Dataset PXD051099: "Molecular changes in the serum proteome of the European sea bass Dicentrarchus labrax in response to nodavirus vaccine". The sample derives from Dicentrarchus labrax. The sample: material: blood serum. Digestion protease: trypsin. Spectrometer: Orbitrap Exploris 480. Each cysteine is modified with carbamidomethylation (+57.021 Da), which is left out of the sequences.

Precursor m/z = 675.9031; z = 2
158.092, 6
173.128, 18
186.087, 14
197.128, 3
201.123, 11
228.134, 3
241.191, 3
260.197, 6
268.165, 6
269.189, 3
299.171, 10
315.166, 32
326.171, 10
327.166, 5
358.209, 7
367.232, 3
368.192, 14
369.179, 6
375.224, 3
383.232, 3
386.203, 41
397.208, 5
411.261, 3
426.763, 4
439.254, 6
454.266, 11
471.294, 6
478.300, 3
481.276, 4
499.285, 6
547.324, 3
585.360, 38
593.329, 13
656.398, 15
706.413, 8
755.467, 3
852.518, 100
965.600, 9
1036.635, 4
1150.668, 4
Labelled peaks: 260.197 = y2; 375.224 = y3; 585.360 = y5; 656.398 = y6; 755.467 = y7; 852.518 = y8; 426.763 = y8^2; 965.600 = y9; 1036.635 = y10; 201.123 = b2; 315.166 = b3; 386.203 = b4; 499.285 = b5; 368.192 = b4-18; 369.179 = b4-17; 481.276 = b5-18; 173.128 = a2; 358.209 = a4; 471.294 = a5; 158.092 = int NA-28; 186.087 = int NA; 197.128 = int PV; 228.134 = int LN; 268.165 = int PVA; 299.171 = int LNA; 326.171 = int PLD; 397.208 = int APLD; 439.254 = int PLDI; 478.300 = int PVAPL; 593.329 = int PVAPLD
Rank 1: SLNALPVAPLDIK
Est. probability: 99%
Runners-up: none
Formula: C62H107N15O18
Theoretical neutral mass: 1349.7919 Da
Precursor error: -0.2 ppm
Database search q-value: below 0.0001
Protein: Angiotensinogen (agt, A0A8C4E112)
Protein's organism: Dicentrarchus labrax
Observed mass: 1349.792 Da
Stretches of unproven order: S1-L2, P9-L10, I12-K13